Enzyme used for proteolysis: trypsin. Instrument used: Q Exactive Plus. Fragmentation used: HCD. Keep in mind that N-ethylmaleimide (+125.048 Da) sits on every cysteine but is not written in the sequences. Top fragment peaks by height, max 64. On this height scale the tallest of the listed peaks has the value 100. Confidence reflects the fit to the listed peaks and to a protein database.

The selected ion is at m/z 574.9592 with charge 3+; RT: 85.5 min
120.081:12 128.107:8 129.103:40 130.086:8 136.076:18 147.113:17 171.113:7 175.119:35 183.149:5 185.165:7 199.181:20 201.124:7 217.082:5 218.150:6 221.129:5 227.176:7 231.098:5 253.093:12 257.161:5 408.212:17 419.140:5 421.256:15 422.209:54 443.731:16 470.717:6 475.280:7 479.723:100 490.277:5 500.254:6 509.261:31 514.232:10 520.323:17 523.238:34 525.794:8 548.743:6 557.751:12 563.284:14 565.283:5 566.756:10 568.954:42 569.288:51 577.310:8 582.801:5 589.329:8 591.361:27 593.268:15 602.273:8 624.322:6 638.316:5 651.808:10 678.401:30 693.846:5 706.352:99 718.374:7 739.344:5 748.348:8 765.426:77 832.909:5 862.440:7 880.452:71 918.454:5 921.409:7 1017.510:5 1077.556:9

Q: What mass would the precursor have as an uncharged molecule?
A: Result 1721.856 Da; calc: (m/z − 1.00728) × 3.

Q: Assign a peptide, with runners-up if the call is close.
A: RLGYSEHDSSAVFVR
Conf.: very strong

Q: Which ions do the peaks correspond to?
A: b8^2 at 479.723 | b6 at 706.352 | y7 at 765.426 | y8 at 880.452 | b7^2 at 422.209 | precursor-H2O^3+i at 569.288 | precursor-H2O^3 at 568.954 | y1 at 175.119 | b9^2 at 523.238 | y9^2 at 509.261 | y5 at 591.361 | imm(Y) at 136.076 | y4 at 520.323 | y3 at 421.256 | b11-H2O^2 at 593.268 | imm(F) at 120.081 | b10-H2O^2 at 557.751 | internal-HD at 253.093 | b10^2 at 566.756 | b9-H2O^2 at 514.232 | b12^2 at 651.808 | b5 at 577.310 | b11^2 at 602.273 | internal-LG at 171.113 | y8-H2O at 862.440 | y9-H2O^2 at 500.254 | b8-H2O^2 at 470.717 | b4 at 490.277 | y9 at 1017.510 | y2-NH3 at 257.161 | internal-SE at 217.082

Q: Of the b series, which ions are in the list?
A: b4, b5, b6, b7, b8, b9, b10, b11 and b12.

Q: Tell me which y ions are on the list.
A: y1, y3, y4, y5, y7, y8 and y9.

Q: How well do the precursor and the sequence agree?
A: Using the theoretical m/z of 574.9568, one obtains an error of +4.2 ppm.

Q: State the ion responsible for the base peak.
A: Ion b8^2 is the peak at m/z 479.723: the first 8 residues (RLGYSEHD), charge 2+.